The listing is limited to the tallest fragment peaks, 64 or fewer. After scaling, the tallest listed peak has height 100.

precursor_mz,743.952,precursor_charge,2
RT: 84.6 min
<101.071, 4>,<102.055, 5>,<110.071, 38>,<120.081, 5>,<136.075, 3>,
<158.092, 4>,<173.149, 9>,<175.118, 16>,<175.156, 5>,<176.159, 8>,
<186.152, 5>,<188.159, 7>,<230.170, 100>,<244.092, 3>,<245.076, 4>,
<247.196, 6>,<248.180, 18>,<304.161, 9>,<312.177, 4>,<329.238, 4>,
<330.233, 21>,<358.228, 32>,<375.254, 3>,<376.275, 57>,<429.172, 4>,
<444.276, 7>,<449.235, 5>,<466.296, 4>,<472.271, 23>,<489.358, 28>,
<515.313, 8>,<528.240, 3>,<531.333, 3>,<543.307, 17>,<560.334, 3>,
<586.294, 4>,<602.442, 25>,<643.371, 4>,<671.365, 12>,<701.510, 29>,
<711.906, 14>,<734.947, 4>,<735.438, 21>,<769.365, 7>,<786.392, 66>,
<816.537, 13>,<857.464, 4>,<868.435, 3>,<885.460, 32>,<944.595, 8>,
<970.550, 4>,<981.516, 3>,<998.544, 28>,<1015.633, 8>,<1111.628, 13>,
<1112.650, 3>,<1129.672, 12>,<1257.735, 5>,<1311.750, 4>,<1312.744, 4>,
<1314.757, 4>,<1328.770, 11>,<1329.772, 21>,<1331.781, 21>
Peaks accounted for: 376.275 = y1 +K[TMT6plex], 489.358 = y2 +L, 602.442 = y3 +L, 701.510 = y4 +V, 816.537 = y5 +D, 944.595 = y6 +Q, 1015.633 = y7 +A, 1129.672 = y8 +N, 358.228 = b1 +[TMT6plex]-Q, 472.271 = b2 +N, 543.307 = b3 +A, 671.365 = b4 +Q, 786.392 = b5 +D, 885.460 = b6 +V, 998.544 = b7 +L, 1111.628 = b8 +L, 1112.650 = y8-NH3, 769.365 = b5-NH3, 868.435 = b6-NH3, 981.516 = b7-NH3, 330.233 = a1, 444.276 = a2, 515.313 = a3, 643.371 = a4, 857.464 = a6, 970.550 = a7, 734.947 = precursor-H2O++, 735.438 = precursor-NH3++, 244.092 = internal-QD, 429.172 = internal-NAQD, 101.071 = immonium Q, 230.170 = whole tag
Proposed peptide: [TMT6plex]-QNAQDVLLK[TMT6plex], confident
Modifications: a TMT 6/10/11-plex tag on the N-terminus and a TMT 6/10/11-plex tag on K9
Molecular formula: C60[13C]8H117N15[15N]2O19
Calculated monoisotopic mass: 1485.8921 Da
Share of listed intensity explained: 70%
Bond coverage: 8 of 8
Order taken from the database: none

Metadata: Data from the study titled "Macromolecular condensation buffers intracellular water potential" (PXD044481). Taxonomy: Mus musculus. The sample: material: primary lung fibroblasts; tmt channels: control, hypoosmotic, hyperosmotic, low temperature, high temperature (duplicates) mixed in one run. Enzymatic digestion was performed using trypsin. Instrument = Q Exactive; fragmentation = HCD.